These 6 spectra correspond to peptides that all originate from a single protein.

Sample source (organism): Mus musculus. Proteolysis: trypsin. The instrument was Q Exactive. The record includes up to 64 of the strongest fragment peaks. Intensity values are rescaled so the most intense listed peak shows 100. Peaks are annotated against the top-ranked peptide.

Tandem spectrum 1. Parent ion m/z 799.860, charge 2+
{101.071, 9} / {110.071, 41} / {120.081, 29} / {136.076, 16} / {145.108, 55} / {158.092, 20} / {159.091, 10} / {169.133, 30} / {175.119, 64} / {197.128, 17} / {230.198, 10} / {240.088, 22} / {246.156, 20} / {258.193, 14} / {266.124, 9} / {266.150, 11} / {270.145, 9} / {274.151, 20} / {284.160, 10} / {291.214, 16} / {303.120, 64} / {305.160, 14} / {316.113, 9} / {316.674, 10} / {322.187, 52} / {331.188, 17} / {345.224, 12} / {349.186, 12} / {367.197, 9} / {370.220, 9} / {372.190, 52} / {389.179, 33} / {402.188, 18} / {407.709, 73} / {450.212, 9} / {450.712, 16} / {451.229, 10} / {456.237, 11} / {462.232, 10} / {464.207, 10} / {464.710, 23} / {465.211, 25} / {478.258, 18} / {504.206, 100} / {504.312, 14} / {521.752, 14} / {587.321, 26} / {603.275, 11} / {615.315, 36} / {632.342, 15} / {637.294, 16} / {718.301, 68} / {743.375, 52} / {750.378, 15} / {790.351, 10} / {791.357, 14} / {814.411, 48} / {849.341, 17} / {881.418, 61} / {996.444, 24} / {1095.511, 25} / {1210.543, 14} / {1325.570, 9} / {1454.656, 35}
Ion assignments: y1 = 175.119, y2 = 322.187, y3 = 451.229, y5 = 637.294, y6 = 750.378, y7 = 881.418, y8 = 996.444, y9 = 1095.511, y10 = 1210.543, y11 = 1325.570, b1 = 274.151, b2 = 389.179, b3 = 504.206, b4 = 603.275, b5 = 718.301, b6 = 849.341, y1-NH3 = 158.092, y2-NH3 = 305.160, a1 = 246.156, internal GEE = 316.113, Imm-F = 120.081, whole tag = 145.108
Ranking:
  [+144.1021]-EDDVDMLGEEFR (0.99)

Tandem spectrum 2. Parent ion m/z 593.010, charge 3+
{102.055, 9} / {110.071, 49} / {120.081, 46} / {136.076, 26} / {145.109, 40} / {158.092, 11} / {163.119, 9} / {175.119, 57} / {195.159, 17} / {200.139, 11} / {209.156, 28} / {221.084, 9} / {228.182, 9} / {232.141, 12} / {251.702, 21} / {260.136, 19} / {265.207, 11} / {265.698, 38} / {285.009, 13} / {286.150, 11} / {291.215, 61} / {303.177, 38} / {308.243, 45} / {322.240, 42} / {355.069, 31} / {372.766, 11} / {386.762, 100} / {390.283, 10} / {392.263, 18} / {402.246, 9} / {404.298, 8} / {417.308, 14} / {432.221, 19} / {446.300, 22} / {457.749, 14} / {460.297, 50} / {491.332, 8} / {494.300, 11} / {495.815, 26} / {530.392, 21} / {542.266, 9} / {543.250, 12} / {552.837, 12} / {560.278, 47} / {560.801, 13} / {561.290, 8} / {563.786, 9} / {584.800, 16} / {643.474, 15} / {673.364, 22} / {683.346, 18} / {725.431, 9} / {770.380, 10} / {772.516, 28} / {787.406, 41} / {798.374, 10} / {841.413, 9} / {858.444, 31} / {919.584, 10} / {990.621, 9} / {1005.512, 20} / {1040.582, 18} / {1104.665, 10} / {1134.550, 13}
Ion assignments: y1 = 175.119, y2 = 303.177, y3 = 432.221, y4 = 560.278, y5 = 673.364, y6 = 787.406, y7 = 858.444, y8 = 1005.512, y9 = 1134.550, b1 = 417.308, b1²⁺ = 209.156, b2 = 530.392, b2²⁺ = 265.698, b3 = 643.474, b3²⁺ = 322.240, b4 = 772.516, b4²⁺ = 386.762, b5 = 919.584, b5²⁺ = 460.297, b6 = 990.621, b6²⁺ = 495.815, b7 = 1104.665, b7²⁺ = 552.837, y1-NH3 = 158.092, y2-NH3 = 286.150, y4-H2O = 542.266, y4-NH3 = 543.250, y6-NH3 = 770.380, y7-NH3 = 841.413, Imm-E = 102.055, Imm-F = 120.081, whole tag = 145.109
Ranking:
  [+144.1021]-K[+144.1021]IIEFANIQEQR (0.99)

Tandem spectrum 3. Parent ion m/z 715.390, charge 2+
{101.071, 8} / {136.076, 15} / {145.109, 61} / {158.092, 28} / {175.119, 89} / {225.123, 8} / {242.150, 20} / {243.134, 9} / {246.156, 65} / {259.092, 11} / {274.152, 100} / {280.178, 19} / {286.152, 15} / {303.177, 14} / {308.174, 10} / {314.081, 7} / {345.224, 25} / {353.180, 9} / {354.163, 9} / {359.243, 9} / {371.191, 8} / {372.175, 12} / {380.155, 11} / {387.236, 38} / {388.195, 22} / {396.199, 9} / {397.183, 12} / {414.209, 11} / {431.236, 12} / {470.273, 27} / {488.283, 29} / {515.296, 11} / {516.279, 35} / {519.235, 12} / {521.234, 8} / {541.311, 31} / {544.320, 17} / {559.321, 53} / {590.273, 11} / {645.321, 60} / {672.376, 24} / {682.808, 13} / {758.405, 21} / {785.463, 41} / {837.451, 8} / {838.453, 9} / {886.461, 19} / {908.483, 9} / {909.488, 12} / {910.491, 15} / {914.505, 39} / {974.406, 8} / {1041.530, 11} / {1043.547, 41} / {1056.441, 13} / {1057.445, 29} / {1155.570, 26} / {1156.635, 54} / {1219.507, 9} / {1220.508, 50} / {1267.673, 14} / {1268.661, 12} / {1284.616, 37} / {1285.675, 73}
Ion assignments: y1 = 175.119, y2 = 303.177, y3 = 431.236, y4 = 544.320, y5 = 672.376, y6 = 785.463, y7 = 914.505, y8 = 1043.547, y9 = 1156.635, b1 = 274.152, b2 = 387.236, b3 = 516.279, b4 = 645.321, b5 = 758.405, b6 = 886.461, y1-NH3 = 158.092, y2-NH3 = 286.152, y3-NH3 = 414.209, a1 = 246.156, a2 = 359.243, a3 = 488.283, internal LE-H2O = 225.123, internal LQ = 242.150, internal LE = 243.134, internal EE = 259.092, internal ELQ-H2O = 353.180, internal LEE-H2O = 354.163, internal ELQ = 371.191, internal LEE = 372.175, Imm-Q = 101.071, whole tag = 145.109
Ranking:
  [+144.1021]-ELEELQLQQR (0.99)

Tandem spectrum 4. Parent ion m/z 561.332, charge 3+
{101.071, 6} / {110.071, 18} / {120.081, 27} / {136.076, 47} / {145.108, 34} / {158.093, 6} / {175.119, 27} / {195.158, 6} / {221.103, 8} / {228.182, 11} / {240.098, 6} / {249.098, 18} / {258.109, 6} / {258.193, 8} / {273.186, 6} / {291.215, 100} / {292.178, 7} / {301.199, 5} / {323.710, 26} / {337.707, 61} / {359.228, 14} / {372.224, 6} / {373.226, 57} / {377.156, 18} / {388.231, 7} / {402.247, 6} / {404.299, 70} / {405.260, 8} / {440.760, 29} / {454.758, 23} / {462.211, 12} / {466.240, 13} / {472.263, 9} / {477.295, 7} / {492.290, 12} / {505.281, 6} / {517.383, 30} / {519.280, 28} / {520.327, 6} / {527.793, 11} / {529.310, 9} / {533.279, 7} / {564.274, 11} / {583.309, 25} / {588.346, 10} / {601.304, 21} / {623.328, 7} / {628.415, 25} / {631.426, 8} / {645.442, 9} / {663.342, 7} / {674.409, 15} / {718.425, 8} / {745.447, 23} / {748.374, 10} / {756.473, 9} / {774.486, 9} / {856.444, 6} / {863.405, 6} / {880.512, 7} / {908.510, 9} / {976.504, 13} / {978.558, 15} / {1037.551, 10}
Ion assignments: y1 = 291.215, y2 = 404.299, y3 = 517.383, y4 = 645.442, y5 = 774.486, b2²⁺ = 273.186, b3 = 674.409, b3²⁺ = 337.707, b4 = 745.447, b4²⁺ = 373.226, b5 = 908.510, b5²⁺ = 454.758, b6 = 1037.551, b6²⁺ = 519.280, b7²⁺ = 583.309, y4-NH3 = 628.415, y5-H2O = 756.473, a5 = 880.512, internal QE-H2O = 240.098, internal QE = 258.109, Imm-Q = 101.071, Imm-Y = 136.076, whole tag = 145.108
Ranking:
  [+144.1021]-K[+144.1021]QEAYEQLLK[+144.1021] (0.99)

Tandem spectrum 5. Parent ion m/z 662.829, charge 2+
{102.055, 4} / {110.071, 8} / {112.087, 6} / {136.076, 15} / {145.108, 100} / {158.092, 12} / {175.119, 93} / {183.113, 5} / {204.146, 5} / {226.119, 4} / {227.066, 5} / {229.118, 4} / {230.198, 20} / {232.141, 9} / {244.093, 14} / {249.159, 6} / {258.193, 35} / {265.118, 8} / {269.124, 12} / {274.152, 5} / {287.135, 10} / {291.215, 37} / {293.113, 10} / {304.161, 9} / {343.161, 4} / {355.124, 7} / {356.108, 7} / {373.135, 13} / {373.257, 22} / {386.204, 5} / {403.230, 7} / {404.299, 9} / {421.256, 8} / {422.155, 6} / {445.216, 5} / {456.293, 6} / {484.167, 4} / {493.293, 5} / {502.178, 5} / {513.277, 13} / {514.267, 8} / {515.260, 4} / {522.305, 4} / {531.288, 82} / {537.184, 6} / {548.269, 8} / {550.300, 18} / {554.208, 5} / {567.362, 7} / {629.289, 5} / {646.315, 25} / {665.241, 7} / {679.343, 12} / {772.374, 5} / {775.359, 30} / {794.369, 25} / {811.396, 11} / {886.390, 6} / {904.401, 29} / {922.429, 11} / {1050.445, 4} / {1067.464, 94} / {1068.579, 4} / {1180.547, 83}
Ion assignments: y1 = 175.119, y2 = 304.161, y3 = 403.230, y4 = 531.288, y5 = 646.315, y6 = 775.359, y7 = 904.401, y8 = 1067.464, b1 = 258.193, b2 = 421.256, b3 = 550.300, b4 = 679.343, b5 = 794.369, b6 = 922.429, y1-NH3 = 158.092, y2-NH3 = 287.135, y3-NH3 = 386.204, y4-H2O = 513.277, y4-NH3 = 514.267, y5-NH3 = 629.289, y7-H2O = 886.390, y8-NH3 = 1050.445, a1 = 230.198, a3 = 522.305, internal VE = 229.118, internal DQ = 244.093, internal YE-CO = 265.118, internal YE = 293.113, internal DQV = 343.161, internal EDQ-H2O = 355.124, internal EDQ = 373.135, internal YEE = 422.155, internal EEDQ = 502.178, internal YEED = 537.184, Imm-E = 102.055, Imm-R-NH3 = 112.087, Imm-Y = 136.076, whole tag = 145.108
Ranking:
  [+144.1021]-IYEEDQVER (0.99)

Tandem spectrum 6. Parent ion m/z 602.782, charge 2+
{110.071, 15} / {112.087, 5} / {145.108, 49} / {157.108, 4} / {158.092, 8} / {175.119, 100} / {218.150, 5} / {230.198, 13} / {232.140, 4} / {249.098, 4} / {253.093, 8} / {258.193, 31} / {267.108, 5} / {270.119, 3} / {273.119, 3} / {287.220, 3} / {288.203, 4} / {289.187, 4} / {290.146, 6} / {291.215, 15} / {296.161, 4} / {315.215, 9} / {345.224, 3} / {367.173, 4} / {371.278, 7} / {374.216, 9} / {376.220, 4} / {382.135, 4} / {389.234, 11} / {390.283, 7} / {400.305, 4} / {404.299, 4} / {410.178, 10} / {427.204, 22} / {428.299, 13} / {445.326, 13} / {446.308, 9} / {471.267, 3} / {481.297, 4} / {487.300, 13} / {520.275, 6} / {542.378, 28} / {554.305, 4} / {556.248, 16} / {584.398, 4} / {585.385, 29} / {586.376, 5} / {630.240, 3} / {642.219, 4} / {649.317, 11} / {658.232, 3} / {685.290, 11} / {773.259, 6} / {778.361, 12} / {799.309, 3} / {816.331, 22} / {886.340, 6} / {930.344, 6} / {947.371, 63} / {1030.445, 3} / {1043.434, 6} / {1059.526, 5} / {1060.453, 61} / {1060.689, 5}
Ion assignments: y1 = 175.119, y2 = 290.146, y3 = 427.204, y4 = 556.248, y5 = 685.290, y6 = 816.331, y7 = 947.371, b1 = 258.193, b2 = 389.234, b3 = 520.275, b4 = 649.317, b5 = 778.361, b7 = 1030.445, y1-H2O = 157.108, y1-NH3 = 158.092, y2-NH3 = 273.119, y3-NH3 = 410.178, y6-NH3 = 799.309, y7-NH3 = 930.344, a1 = 230.198, internal EH-H2O = 249.098, internal HD = 253.093, internal EH = 267.108, internal EHD = 382.135, Imm-H = 110.071, Imm-R-NH3 = 112.087, whole tag = 145.108
Ranking:
  [+144.1021]-IMMEEHDR (0.99)

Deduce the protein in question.
Meiosis-specific nuclear structural protein 1 (Mns1, Q61884).

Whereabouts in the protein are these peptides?
IMMEEHDR (161-168), KQEAYEQLLK (202-211), IYEEDQVER (223-231), KIIEFANIQEQR (269-280), ELEELQLQQR (426-435), EDDVDMLGEEFR (471-482).

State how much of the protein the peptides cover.
61 out of 491 residues (12%).